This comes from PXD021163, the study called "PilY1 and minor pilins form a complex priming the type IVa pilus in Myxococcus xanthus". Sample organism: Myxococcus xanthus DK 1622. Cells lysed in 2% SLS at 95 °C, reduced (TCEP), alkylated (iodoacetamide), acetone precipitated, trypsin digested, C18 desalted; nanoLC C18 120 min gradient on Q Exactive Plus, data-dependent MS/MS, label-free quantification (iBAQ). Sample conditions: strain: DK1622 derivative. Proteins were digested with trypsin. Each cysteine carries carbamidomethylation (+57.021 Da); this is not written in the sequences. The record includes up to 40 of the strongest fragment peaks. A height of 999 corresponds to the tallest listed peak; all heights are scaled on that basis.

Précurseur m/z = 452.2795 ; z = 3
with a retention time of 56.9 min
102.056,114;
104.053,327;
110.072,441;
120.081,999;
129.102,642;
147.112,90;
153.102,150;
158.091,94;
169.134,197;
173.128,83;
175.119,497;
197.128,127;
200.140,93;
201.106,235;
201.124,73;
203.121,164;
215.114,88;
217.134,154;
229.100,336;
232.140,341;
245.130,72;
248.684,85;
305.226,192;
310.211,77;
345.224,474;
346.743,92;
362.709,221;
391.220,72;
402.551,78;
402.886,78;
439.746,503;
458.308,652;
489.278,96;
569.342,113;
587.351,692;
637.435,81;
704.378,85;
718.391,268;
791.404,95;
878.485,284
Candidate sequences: {"AKKPVLMELIGR": "near certain, 98%"}
PTMs: none
Molecular formula: C61H111N17O15S
Mass error: +0.0 ppm
Intensity explained: 41%
Bonds covered: 7 of 11
Taxon: Myxococcus xanthus
Neutral mass: 1353.817 Da
Order not shown by the fragments: A1-K2, K3-L6
Peak identities: 587.351 is y5; 458.308 is y4; 175.119 is y1; 345.224 is y3; 232.140 is y2; 104.053 is immonium M; 718.391 is y6; 102.056 is immonium E; 569.342 is y5-H2O; 158.091 is y1-NH3; 200.140 is b2; 215.114 is y2-NH3; 637.435 is b6; 310.211 is internal PVL